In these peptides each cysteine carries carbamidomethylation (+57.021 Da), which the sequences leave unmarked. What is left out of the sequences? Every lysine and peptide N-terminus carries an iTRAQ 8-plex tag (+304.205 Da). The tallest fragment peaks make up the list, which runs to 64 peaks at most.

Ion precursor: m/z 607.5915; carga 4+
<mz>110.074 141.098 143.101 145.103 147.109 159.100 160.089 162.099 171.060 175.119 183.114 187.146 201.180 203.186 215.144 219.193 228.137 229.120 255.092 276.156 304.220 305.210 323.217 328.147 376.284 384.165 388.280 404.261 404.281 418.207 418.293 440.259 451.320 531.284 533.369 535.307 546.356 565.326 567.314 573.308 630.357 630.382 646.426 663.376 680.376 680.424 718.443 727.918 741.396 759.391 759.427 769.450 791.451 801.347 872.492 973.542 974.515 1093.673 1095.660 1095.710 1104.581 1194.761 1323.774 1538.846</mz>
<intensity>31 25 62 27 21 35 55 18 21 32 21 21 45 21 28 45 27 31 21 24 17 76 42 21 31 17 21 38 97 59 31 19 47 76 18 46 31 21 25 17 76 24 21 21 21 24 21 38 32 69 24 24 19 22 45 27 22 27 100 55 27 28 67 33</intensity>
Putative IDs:
1) VMAGKVEMTLEVLNER - 0.99
Formula: C91[13C]14H183N27[15N]2O31S2 | Backbone bonds with an ion: 12 of 15 | Protein match: Myoferlin (Myof, Q69ZN7) | Measured neutral mass: 2426.337 Da | Stretches of unproven order: M2-G4, N14-E15
Peak assignments: 175.119 is y1, 305.210 is whole tag, 376.284 is a1, 404.281 is b1, 418.207 is y3, 531.284 is y4, 630.357 is y5, 663.376 is b4, 718.443 is GKVE internal, 727.918 is b8(2+), 741.396 is y6-H2O, 759.391 is y6, 769.450 is b9-H2O(2+), 872.492 is y7, 973.542 is y8, 1095.660 is b5, 1104.581 is y9, 1194.761 is b6, 1323.774 is b7, 1538.846 is b9-NH3

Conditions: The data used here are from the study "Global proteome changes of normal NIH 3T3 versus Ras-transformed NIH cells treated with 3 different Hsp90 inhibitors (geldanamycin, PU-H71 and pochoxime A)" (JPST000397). The analysed material came from Mus musculus. Peptides were produced with trypsin as the protease. Measurements were performed with TripleTOF 5600 as the instrument.